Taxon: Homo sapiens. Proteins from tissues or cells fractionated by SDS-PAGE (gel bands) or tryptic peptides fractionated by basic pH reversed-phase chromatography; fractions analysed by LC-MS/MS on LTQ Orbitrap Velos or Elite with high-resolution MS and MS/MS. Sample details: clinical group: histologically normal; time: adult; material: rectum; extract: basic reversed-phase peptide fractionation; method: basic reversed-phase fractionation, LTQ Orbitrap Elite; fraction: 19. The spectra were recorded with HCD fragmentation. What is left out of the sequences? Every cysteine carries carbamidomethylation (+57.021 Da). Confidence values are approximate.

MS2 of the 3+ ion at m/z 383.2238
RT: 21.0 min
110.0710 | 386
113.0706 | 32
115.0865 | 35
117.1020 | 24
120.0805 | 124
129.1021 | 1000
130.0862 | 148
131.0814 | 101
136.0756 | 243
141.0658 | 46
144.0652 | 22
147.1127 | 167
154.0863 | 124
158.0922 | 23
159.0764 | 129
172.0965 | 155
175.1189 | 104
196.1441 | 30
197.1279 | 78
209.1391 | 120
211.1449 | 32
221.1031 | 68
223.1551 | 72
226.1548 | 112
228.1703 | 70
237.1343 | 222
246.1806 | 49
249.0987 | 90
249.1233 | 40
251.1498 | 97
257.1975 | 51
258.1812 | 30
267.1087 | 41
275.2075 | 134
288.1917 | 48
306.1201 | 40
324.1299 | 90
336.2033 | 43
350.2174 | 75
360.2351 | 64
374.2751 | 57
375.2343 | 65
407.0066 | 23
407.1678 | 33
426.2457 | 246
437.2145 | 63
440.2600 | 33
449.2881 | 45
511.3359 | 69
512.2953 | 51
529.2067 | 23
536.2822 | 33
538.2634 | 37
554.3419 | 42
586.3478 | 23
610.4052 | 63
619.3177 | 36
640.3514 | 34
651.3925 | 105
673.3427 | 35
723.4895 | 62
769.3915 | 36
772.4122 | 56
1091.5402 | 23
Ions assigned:
110.0710 → immonium H
120.0805 → immonium F
129.1021 → y1-H2O
130.0862 → y1-NH3
136.0756 → immonium Y
147.1127 → y1
257.1975 → y2-H2O
258.1812 → y2-NH3
275.2075 → y2
336.2033 → int. VHV
350.2174 → int. IVH
374.2751 → y3
407.1678 → b3-H2O
449.2881 → int. IVHV
511.3359 → y4
538.2634 → b4
610.4052 → y5
619.3177 → b5-H2O
723.4895 → y6
Match: YNFIVHVKK - highly likely
Theoretical neutral mass: 1146.6550 Da
Mass error: -4.7 ppm
Intensity explained: 48%
Cleavages seen: 6 of 8
Neutral mass: 1146.650 Da
Residues the ladder does not order: Y1-F3